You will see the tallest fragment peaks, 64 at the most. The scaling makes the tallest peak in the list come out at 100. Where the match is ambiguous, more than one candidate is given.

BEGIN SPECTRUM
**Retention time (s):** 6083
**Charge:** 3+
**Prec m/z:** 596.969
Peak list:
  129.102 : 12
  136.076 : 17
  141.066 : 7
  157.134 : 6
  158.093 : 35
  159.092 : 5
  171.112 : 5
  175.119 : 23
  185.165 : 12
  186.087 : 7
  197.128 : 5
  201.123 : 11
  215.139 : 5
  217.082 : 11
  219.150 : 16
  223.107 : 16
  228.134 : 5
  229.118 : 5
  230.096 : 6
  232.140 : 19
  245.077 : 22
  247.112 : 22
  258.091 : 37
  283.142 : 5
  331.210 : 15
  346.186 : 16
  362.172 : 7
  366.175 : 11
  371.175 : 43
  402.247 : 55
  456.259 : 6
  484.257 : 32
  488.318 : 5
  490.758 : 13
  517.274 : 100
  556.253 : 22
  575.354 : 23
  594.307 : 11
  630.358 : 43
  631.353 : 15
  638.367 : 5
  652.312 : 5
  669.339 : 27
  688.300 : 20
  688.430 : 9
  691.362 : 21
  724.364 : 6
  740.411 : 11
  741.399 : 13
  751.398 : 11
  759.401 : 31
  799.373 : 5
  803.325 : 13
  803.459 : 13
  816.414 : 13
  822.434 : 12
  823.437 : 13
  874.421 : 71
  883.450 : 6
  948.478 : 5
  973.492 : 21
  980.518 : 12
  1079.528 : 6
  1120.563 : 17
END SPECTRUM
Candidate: NAPC[+57.0215]IIFVDEIDAVGR (confident)
Chemical formula: C78H125N21O25S
Calculated mass: 1787.8876 Da
Backbone bonds with an ion: 13 of 15
Fragment assignments:
a2	158.093
int AV	171.112
y1	175.119
b2	186.087
int ID-CO	201.123
int DE-CO	217.082
int AVG	228.134
int ID	229.118
int PC[+57.0215]-CO	230.096
y2	232.140
int DE	245.077
int PC[+57.0215]	258.091
b3	283.142
y3	331.210
int FVD	362.172
int PC[+57.0215]I	371.175
y4	402.247
int PC[+57.0215]II	484.257
y5	517.274
b5	556.253
y6	630.358
b6-NH3	652.312
b6	669.339
y7	759.401
b7	816.414
y8	874.421
y9	973.492
y10	1120.563

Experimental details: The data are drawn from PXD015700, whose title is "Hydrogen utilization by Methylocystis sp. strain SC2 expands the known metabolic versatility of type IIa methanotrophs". This sample is of Methylocystis hydrogenophila origin. Sample conditions: strain: SC2; material: cells. Digestion of the proteins employed trypsin. Tandem mass spectra were obtained on Q Exactive.